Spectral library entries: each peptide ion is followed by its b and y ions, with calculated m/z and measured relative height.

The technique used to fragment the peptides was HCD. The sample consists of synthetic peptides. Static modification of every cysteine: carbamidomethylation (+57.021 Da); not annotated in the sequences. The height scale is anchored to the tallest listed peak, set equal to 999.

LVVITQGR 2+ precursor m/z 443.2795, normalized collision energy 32
[175.119,39] y1
[213.160,418] b2
[232.140,21] y2
[312.228,60] b3
[360.199,43] y3
[461.247,365] y4
[574.331,429] y5
[673.399,999] y6
[772.468,94] y7

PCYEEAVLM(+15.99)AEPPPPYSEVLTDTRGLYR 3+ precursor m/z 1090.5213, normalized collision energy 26
[175.119,57] y1
[258.091,64] b2
[383.222,169] y6^2
[421.154,57] b3
[550.197,90] b4
[750.276,150] b6
[849.345,159] b7
[932.484,535] y16^2
[962.429,88] b8
[981.010,999] y17^2
[981.511,899] y8
[1081.050,217] y19^2
[1154.568,255] y20^2
[1211.110,258] y21^2
[1260.644,125] y22^2
[1309.544,145] b11
[1506.737,83] y26^2

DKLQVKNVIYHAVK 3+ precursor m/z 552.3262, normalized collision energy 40
[147.113,999] y1
[159.113,18] y3^2
[227.642,27] y4^2
[244.129,284] b2
[246.181,232] y2
[309.174,26] y5^2
[317.218,366] y3
[357.213,217] b3
[365.716,20] y6^2
[413.743,53] b7^2
[454.277,299] y4
[463.277,57] b8^2
[519.819,26] b9^2
[536.319,51] y9^2
[584.340,266] b5
[601.351,57] b10^2
[617.341,391] y5
[706.425,53] y12^2
[712.435,68] b6
[730.425,253] y6
[826.478,73] b7
[829.493,78] y7
[925.547,81] b8
[943.536,121] y8
[1071.631,53] y9
[1170.699,37] y10

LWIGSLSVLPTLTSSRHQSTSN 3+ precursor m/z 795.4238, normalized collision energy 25
[300.171,999] b2
[413.255,86] b3
[470.276,33] b4
[536.231,16] y5
[557.308,65] b5
[670.392,50] b6
[708.347,248] y13^2
[764.889,147] y14^2
[814.424,105] y15^2
[857.940,251] y16^2
[914.482,108] y17^2
[957.998,111] y18^2
[986.508,542] y19^2
[1003.455,165] y9
[1032.565,30] b19^2
[1043.050,538] y20^2
[1104.503,39] y10
[1136.090,29] y21^2
[1217.587,15] y11
[1415.687,206] y13
[1528.771,40] y14

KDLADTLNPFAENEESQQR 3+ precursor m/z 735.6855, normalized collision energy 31
[175.119,159] y1
[244.129,34] b2
[303.178,118] y2
[357.213,38] b3
[379.208,11] b7^2
[428.250,39] b4
[431.236,98] y3
[436.230,116] b8^2
[445.702,15] y7^2
[484.756,146] b9^2
[518.268,376] y4
[543.277,84] b5
[558.290,43] b10^2
[593.809,39] b11^2
[644.325,157] b6
[647.311,417] y5
[667.802,255] y11^2
[757.409,243] b7
[776.353,236] y6
[779.873,20] b14^2
[844.394,10] b15^2
[871.452,999] b8
[890.396,410] y7
[1019.439,346] y8
[1090.476,462] y9
[1115.573,83] b10
[1186.610,48] b11
[1237.544,53] y10
[1315.653,18] b12
[1334.597,36] y11

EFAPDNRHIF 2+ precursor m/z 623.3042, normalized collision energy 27
[166.086,178] y1
[277.118,443] b2
[279.170,132] y2
[343.690,39] y5^2
[348.155,100] b3
[416.229,16] y3
[449.730,842] y7^2
[484.223,231] b8^2
[485.249,473] y8^2
[540.765,232] b9^2
[558.783,97] y9^2
[572.330,20] y4
[686.373,193] y5
[801.400,91] y6
[830.379,32] b7
[898.453,999] y7
[967.438,248] b8
[969.490,274] y8
[1080.522,38] b9
[1116.558,19] y9

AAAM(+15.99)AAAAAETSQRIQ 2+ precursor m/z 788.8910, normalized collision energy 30
[143.081,84] b2
[147.076,60] y1
[214.119,298] b3
[260.160,23] y2
[361.154,561] b4
[416.262,112] y3
[432.191,556] b5
[503.228,530] b6
[544.320,91] y4
[574.265,402] b7
[631.352,184] y5
[645.302,237] b8
[659.314,92] b14^2
[716.340,84] b9
[732.400,327] y6
[845.382,35] b10
[861.442,418] y7
[932.480,721] y8
[946.430,16] b11
[1003.517,923] y9
[1074.554,999] y10
[1145.591,654] y11
[1216.628,460] y12
[1317.622,23] b14
[1363.663,34] y13
[1434.701,18] y14

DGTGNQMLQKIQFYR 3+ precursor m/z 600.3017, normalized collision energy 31
[173.056,175] b2
[175.119,177] y1
[243.129,25] y3^2
[274.103,132] b3
[338.182,91] y2
[427.748,264] y6^2
[485.251,295] y3
[491.777,139] y7^2
[548.319,232] y8^2
[613.309,651] y4
[613.839,447] y9^2
[677.869,336] y10^2
[726.393,617] y5
[734.890,400] y11^2
[763.401,999] y12^2
[813.925,319] y13^2
[842.435,535] y14^2
[854.488,296] y6
[982.547,185] y7
[1095.631,163] y8

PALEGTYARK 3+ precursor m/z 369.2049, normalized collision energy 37
[147.113,132] y1
[169.097,954] b2
[187.629,14] y3^2
[269.161,155] y4^2
[282.181,393] b3
[303.214,142] y2
[319.685,27] y5^2
[348.195,23] y6^2
[374.251,999] y3
[411.224,130] b4
[412.717,13] y7^2
[468.245,45] b5
[537.314,687] y4
[569.293,13] b6
[638.362,98] y5
[695.383,432] y6
[824.426,330] y7

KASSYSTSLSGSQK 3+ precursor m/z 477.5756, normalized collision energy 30
[147.113,68] y1
[200.139,24] b2
[253.632,47] y5^2
[275.171,38] y2
[287.171,19] b3
[310.174,28] y6^2
[312.653,20] b6^2
[362.203,72] y3
[374.203,65] b4
[419.225,270] y4
[506.257,999] y5
[506.751,16] b10^2
[537.267,146] b5
[572.778,76] y11^2
[619.341,299] y6
[624.299,99] b6
[706.373,288] y7
[725.346,77] b7
[807.421,65] y8
[812.378,180] b8
[894.453,15] y9
[925.463,29] b9

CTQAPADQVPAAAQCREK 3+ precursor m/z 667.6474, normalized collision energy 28
[147.113,4] y1
[262.086,118] b2
[390.144,156] b3
[396.195,4] y6^2
[431.714,8] y7^2
[461.181,188] b4
[515.759,243] y9^2
[558.234,3] b5
[565.293,17] y10^2
[592.287,14] y4
[629.322,43] y11^2
[686.836,43] y12^2
[720.346,21] y5
[722.354,37] y13^2
[744.298,9] b7
[770.880,999] y14^2
[791.383,31] y6
[806.399,332] y15^2
[862.420,145] y7
[870.428,152] y16^2
[872.357,55] b8
[920.952,28] y17^2
[933.457,19] y8
[971.425,16] b9
[1030.510,365] y9
[1129.578,19] y10
[1257.637,9] y11